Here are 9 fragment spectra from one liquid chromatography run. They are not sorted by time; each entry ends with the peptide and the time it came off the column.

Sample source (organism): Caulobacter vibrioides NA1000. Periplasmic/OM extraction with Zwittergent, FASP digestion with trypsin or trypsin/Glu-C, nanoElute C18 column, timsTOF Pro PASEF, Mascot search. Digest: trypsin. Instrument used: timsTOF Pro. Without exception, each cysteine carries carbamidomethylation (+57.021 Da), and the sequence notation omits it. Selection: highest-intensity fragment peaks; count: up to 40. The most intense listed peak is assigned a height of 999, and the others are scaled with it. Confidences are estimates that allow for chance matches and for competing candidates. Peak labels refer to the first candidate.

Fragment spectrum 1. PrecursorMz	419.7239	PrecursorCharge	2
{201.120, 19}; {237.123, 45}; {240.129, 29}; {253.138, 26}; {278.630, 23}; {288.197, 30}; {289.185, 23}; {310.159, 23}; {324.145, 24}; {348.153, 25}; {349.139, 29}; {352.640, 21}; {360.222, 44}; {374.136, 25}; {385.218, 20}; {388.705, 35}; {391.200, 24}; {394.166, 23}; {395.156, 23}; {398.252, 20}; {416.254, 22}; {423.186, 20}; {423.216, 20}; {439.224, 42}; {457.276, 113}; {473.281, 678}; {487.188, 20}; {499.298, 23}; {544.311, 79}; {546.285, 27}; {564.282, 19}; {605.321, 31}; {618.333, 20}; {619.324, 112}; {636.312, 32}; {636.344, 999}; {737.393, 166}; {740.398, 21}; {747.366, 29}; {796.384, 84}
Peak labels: y5-NH3^2 (310.16); b3-H2O (348.15); y3-H2O (398.25); b4 (423.19); y4 (473.28); y5-NH3 (619.32); y5 (636.34); y6 (737.39)
Possible identities:
- TTYGQIR (prob. 0.99)
tR = 14.1 min

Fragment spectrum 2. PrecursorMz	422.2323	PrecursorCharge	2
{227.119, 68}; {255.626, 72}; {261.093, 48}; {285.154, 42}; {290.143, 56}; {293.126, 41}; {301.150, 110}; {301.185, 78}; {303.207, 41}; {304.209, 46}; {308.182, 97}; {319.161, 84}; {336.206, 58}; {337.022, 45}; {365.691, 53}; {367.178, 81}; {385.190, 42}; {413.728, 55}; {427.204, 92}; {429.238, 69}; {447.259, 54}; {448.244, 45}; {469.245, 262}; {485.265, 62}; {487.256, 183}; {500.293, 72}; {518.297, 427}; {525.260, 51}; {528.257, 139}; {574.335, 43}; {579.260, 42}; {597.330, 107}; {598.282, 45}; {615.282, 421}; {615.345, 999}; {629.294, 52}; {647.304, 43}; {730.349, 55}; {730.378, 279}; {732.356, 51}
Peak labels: y3-H2O (301.15); y6^2 (308.18); y3 (319.16); y7^2 (365.69); p-NH3^2 (413.73); y4-H2O (429.24); y4 (447.26); PAKGD internal (469.25); y5-H2O (500.29); y5 (518.30); y6-H2O (597.33); y6 (615.35); y7 (730.38)
Possible identities:
- IDPAKGDK (prob. 0.99)
tR = 6.1 min

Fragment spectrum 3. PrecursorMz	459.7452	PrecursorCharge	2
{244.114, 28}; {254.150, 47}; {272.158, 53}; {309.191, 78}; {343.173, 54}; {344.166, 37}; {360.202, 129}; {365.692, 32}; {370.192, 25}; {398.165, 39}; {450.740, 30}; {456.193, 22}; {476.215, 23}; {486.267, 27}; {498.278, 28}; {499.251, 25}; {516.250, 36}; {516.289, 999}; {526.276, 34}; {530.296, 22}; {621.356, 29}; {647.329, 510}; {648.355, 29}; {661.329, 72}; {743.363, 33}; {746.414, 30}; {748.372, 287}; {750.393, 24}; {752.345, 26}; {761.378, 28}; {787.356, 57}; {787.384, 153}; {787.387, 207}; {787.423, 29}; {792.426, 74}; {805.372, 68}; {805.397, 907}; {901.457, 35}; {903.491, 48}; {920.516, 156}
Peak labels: b3-H2O (254.15); b3 (272.16); y3-NH3 (343.17); y3 (360.20); y7-H2O^2 (365.69); p-H2O^2 (450.74); y5 (516.29); y6 (647.33); y7 (748.37); y8-H2O (787.39); y8 (805.40)
Possible identities:
- IGTMGVNAR (prob. 0.99)
tR = 18.3 min

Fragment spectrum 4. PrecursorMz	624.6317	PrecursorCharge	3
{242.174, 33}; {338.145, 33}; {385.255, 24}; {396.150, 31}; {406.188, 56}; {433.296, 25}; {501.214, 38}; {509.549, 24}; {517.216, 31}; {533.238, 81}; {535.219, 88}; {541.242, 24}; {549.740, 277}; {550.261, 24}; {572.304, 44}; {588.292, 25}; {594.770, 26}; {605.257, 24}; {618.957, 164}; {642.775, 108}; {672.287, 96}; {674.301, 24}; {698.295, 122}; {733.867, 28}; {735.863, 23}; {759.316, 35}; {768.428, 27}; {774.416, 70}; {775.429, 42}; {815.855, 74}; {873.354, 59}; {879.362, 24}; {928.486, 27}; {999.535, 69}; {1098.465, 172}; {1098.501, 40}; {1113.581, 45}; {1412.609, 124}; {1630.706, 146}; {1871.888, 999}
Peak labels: HEA internal (338.15); y3 (406.19); y9^2 (501.21); y4-H2O (517.22); y4 (535.22); y10^2 (549.74); y11-H2O^2 (605.26); p-NH3^3 (618.96); y12^2 (642.78); y5 (672.29); y13-NH3^2 (698.30); b14^2 (733.87); y6 (759.32); b7 (774.42); y15^2 (815.86); y7 (873.35); b9 (928.49); b10 (999.54); y10 (1098.47); b11 (1113.58); y13 (1412.61); y15 (1630.71); p (1871.89)
Possible identities:
- KIAFQGEPGANSHEACR (prob. 0.99)
tR = 16.1 min

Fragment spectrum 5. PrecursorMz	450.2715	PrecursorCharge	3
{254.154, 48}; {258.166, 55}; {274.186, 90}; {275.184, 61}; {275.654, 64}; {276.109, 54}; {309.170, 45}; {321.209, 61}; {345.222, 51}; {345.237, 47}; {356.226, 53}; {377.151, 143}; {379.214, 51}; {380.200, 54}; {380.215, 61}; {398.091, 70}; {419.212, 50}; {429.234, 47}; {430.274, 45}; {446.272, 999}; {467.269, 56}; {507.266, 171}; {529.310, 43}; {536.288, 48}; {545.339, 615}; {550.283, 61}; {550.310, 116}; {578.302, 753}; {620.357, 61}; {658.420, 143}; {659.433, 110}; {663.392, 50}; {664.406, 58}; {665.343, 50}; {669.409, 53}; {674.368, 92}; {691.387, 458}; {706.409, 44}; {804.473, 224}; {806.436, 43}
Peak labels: y2 (274.19); y3 (345.22); b3 (379.21); y4 (446.27); b5 (507.27); b11-H2O^2 (529.31); y5 (545.34); a6 (550.31); b6 (578.30); y6 (658.42); a7 (663.39); b7-NH3 (674.37); b7 (691.39); b8 (804.47)
Possible identities:
- IQHAGALLVTAVR (prob. 0.99)
tR = 30.3 min

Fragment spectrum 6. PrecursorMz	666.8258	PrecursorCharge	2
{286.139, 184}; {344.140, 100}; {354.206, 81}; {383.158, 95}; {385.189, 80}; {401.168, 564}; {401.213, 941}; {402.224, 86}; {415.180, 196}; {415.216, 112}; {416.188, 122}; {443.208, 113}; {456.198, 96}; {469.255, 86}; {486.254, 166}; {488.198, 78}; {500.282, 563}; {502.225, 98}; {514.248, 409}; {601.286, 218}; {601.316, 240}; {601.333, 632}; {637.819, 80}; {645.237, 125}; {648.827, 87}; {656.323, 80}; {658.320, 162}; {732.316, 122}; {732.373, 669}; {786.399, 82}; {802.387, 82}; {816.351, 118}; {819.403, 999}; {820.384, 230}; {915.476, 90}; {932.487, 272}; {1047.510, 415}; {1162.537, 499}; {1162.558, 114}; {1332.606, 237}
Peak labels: b3 (286.14); b4-H2O (383.16); b4 (401.17); y3 (401.21); a5 (486.25); y4 (500.28); b5 (514.25); b6 (601.29); y5 (601.33); p-NH3^2 (658.32); b7 (732.32); y6 (732.37); y7-NH3 (802.39); y7 (819.40); y8 (932.49); y9 (1047.51); y10 (1162.54)
Possible identities:
- AVDDLSMTVPER (prob. 0.99)
tR = 31.5 min

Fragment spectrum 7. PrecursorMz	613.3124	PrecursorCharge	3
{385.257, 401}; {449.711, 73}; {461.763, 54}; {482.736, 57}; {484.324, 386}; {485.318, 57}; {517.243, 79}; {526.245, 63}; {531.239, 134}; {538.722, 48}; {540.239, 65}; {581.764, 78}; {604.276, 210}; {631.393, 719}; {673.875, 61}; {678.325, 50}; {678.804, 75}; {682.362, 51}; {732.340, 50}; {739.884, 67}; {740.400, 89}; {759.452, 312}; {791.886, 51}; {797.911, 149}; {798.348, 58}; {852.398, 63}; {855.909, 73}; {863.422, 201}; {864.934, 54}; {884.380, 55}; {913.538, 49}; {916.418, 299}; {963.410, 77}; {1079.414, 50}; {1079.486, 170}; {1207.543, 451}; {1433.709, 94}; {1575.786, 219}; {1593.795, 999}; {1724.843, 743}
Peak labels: y3 (385.26); b8-H2O^2 (449.71); y7^2 (461.76); y4 (484.32); b9-H2O^2 (531.24); b9^2 (540.24); b10^2 (604.28); y5 (631.39); y11-NH3^2 (673.88); b6 (732.34); y12^2 (739.88); y6 (759.45); b8 (916.42); b9 (1079.49); b10 (1207.54); y13-H2O (1575.79); y13 (1593.80); y14 (1724.84)
Possible identities:
- LMDDRTPSYQFVPIR (prob. 0.99)
tR = 37.8 min

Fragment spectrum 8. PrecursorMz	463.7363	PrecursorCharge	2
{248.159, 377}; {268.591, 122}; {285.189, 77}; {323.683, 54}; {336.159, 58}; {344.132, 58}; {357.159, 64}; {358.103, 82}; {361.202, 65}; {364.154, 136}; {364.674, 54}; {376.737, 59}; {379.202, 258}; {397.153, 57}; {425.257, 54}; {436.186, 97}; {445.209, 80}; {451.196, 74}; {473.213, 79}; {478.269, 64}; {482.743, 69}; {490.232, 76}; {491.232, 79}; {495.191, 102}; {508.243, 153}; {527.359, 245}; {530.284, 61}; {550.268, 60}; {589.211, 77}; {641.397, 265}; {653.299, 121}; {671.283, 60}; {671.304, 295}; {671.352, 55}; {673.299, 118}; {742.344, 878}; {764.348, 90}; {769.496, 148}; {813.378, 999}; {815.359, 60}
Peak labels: y2 (248.16); y5^2 (336.16); y3 (379.20); y4-H2O (490.23); AYEM internal (495.19); y4 (508.24); y5-H2O (653.30); y5 (671.30); y6 (742.34); y7 (813.38)
Possible identities:
- LAAYEMTK (prob. 0.99)
tR = 20.3 min

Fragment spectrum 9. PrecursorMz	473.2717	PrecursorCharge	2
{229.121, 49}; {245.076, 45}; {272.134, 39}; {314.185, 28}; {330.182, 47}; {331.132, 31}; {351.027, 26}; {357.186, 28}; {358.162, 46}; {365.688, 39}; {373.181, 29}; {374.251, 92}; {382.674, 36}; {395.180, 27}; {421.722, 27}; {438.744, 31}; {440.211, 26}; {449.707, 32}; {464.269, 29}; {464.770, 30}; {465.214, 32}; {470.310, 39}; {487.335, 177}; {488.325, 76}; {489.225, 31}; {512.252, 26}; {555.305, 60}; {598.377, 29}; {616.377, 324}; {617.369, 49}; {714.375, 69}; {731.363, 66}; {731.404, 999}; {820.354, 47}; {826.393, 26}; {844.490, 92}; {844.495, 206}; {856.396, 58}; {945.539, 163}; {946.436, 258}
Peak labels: DE internal (245.08); LDE internal (358.16); y3 (374.25); p-H2O^2 (464.27); p-H2O^2 iso1 (464.77); y4-NH3 (470.31); y4 (487.34); y5 (616.38); y6-NH3 (714.38); y6 (731.40); y7 (844.49); p (945.54)
Possible identities:
- TLDELAKR (prob. 0.99)
tR = 16.8 min